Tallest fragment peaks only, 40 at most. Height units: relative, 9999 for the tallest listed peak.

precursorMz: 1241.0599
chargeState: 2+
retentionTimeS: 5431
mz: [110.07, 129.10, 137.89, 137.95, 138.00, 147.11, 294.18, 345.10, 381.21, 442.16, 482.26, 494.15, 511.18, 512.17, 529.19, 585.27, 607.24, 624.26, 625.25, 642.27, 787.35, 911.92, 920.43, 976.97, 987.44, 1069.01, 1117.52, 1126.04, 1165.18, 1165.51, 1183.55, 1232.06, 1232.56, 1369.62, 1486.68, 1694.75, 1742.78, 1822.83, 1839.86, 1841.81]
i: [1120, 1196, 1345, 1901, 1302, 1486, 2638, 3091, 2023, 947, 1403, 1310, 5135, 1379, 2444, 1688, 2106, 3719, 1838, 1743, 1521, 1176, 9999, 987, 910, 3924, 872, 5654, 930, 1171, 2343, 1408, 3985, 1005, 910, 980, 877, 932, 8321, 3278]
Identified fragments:
mz,ion
129.10,y1-H2O
147.11,y1
294.18,y2
345.10,b3
381.21,y3
442.16,b4
482.26,y4
511.18,b5-H2O
529.19,b5
585.27,y5
624.26,b6-H2O
625.25,b6-NH3
642.27,b6
787.35,y7
911.92,y16-NH3++
920.43,y16++
976.97,y17++
987.44,y9
1069.01,y19++
1117.52,y20-NH3++
1126.04,y20++
1183.55,y21++
1232.06,precursor-H2O++
1232.56,precursor-NH3++
1369.62,y12
1694.75,b15
1742.78,y15
1822.83,y16-NH3
1839.86,y16
Candidates, best first:
#1 DDNPSLPPFERPEAEAMCTSFK (0.99)
Mods: none | Chemical formula: C107H161N27O37S2 | Monoisotopic mass: 2480.0988 Da | Precursor mass error: +2.6 ppm | Matched intensity: 82% | Cleavages seen: 15 of 21 | From protein: Albumin (Alb, P07724) | Residues: 131-152 | Observed mass: 2480.105 Da | Residues the ladder does not order: P8-E10, R11-E13, A14-E15, A16-M17

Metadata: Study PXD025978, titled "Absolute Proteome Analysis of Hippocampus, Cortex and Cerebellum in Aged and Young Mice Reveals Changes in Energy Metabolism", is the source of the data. Organism of origin: Mus musculus. The sample: strain: C57BL/10J; extract: SDS lysate, MED FASP LysC and trypsin digest. Digestion: trypsin. Fragmentation: HCD; instrument: Q Exactive HF.